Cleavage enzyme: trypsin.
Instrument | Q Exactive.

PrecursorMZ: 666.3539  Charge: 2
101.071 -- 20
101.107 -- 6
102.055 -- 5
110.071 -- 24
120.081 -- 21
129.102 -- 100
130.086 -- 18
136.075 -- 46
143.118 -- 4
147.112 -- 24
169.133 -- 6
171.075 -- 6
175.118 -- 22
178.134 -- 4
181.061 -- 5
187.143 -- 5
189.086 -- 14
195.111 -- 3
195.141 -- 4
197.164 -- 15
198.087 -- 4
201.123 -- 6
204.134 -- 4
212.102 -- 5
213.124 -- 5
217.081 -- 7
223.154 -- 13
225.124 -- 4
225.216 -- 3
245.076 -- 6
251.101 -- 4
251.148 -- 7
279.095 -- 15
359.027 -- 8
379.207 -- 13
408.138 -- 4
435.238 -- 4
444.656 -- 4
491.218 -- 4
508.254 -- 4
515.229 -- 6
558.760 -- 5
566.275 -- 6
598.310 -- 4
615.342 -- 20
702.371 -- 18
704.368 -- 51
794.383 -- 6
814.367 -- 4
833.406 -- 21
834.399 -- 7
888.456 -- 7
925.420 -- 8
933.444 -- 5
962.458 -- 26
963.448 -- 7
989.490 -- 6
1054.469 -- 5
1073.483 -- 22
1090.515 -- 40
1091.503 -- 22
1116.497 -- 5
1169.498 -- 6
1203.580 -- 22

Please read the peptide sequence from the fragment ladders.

The precursor is at m/z 666.3539, its charge is 2+, and its neutral mass is 1330.693 Da.

For the y series, read from the C-terminus and start from water plus a proton (19.018):
y1 175.118: +156.100 = R
y3 379.207: +204.089 = maybe F + G; order not shown
y4 508.254: +129.047 = E
y6 704.368: +196.114 = maybe P + V; order not shown
y7 833.406: +129.038 = E
y8 962.458: +129.052 = E
y9 1090.515: +128.057 = Q
y10 1203.580: +113.065 = L/I
Spacing between the final y ion and MH+: 128.12 = K

From these steps alone: KLQEE[gap 196.114]E[gap 204.089]R. Each L may be isoleucine.

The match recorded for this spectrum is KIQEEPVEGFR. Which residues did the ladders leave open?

196.114 Da is PV, whose residues add up to 196.121.
204.089 Da is GF, whose residues add up to 204.090.
Whole peptide: calculated 1330.688 Da, measured 1330.693.

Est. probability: 99%
Assigned peaks:
m/z 704.368: y6
m/z 1090.515: y9
m/z 962.458: y8
m/z 1203.580: y10
m/z 1073.483: y9-NH3
m/z 175.118: y1
m/z 833.406: y7
m/z 120.081: immonium F
m/z 101.071: immonium Q
m/z 379.207: y3
m/z 101.107: a1
m/z 102.055: immonium E
m/z 508.254: y4
m/z 491.218: y4-NH3
Another precursor seems to contribute: YDEMVEC[Carbamidomethyl]MKK (2+), giving y1 147.112, b2 279.095, b3 408.138, y4 566.275, y6 794.383, y7 925.420, y8 1054.469, y9 1169.498